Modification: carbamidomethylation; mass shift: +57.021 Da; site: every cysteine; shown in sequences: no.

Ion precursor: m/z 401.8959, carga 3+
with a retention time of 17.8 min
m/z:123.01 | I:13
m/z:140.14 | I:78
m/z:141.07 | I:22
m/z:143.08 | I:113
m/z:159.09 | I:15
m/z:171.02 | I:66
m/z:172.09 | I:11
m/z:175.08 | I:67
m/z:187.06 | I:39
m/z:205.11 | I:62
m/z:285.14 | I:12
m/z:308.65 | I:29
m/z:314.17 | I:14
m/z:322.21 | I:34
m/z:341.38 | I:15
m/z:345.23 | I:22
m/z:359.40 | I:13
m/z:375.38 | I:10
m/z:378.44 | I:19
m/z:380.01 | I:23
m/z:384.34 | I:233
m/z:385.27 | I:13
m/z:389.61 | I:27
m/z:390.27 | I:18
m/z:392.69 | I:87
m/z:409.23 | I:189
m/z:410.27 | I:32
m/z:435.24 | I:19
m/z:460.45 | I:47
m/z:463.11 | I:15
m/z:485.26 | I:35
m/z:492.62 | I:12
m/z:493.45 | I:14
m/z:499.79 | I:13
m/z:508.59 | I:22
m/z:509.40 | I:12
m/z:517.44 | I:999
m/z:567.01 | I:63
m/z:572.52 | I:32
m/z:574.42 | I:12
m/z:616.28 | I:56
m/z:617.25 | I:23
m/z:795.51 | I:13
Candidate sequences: {"AVNLHFIPHR": "99%"}
Modified residues: none
Mass error: -1.2 ppm
Explained intensity: 62%
Bonds covered: 5 of 9
Species: Trypanosoma brucei
Precursor neutral mass: 1202.666 Da
Matched peaks: 175.08 -> y1, 409.23 -> y3, 205.11 -> y3++, 460.45 -> y7++, 517.44 -> y8++, 567.01 -> y9++, 171.02 -> b2, 143.08 -> a2, 410.27 -> y3 isotope

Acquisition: The sample analysed here came from Trypanosoma brucei brucei TREU927. Recorded for this sample: strain: TREU927; material: affinity-purified mitoribosomal small subunit assembly intermediate. The sample was digested using trypsin. Instrument: LTQ Orbitrap Elite. Expect fragment mass errors of up to 0.5 m/z.